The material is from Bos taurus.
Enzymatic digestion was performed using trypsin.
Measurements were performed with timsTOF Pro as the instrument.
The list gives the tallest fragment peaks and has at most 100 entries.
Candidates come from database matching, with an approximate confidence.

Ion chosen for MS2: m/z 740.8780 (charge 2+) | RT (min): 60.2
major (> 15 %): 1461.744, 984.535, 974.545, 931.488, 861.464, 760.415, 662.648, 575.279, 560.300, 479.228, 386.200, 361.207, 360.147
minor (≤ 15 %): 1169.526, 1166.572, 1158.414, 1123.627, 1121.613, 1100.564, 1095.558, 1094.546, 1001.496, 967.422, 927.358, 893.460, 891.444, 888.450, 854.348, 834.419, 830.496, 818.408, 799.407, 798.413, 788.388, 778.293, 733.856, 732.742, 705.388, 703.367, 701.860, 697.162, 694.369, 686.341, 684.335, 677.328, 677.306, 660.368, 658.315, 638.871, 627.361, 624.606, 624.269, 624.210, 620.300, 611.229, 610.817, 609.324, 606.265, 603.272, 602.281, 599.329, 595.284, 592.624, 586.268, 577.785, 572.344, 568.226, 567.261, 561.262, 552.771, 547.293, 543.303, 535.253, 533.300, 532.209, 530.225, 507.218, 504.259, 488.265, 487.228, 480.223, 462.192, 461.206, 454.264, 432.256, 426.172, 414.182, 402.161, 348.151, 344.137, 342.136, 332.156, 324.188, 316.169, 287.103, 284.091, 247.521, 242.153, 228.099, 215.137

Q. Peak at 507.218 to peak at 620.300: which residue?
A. Gap of 113.082 observed, consistent with residue mass 113.084 for leucine or isoleucine (L/I).

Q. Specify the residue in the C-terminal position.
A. Lysine, written K.

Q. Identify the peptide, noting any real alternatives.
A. STGNFLTLSQAVDK, 99%

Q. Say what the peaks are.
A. 228.099 -> b3-H2O | 332.156 -> a4 | 342.136 -> b4-H2O | 360.147 -> b4 | 361.207 -> y3 | 386.200 -> internal-SQAV | 507.218 -> b5 | 560.300 -> y5 | 603.272 -> b6-NH3 | 609.324 -> y11-H2O++ | 620.300 -> b6 | 760.415 -> y7 | 861.464 -> y8 | 974.545 -> y9 | 1121.613 -> y10

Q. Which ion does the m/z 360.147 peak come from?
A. Peak at m/z 360.147, assigned b4: the first 4 residues (STGN), charge 1+.

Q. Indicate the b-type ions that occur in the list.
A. b4, b5 and b6.

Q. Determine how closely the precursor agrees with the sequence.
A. Calc. m/z 740.8857, error -10.4 ppm.

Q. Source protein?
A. Leucine--tRNA ligase, cytoplasmic (LARS1, A0A3S5ZPT9), residues 720 to 733.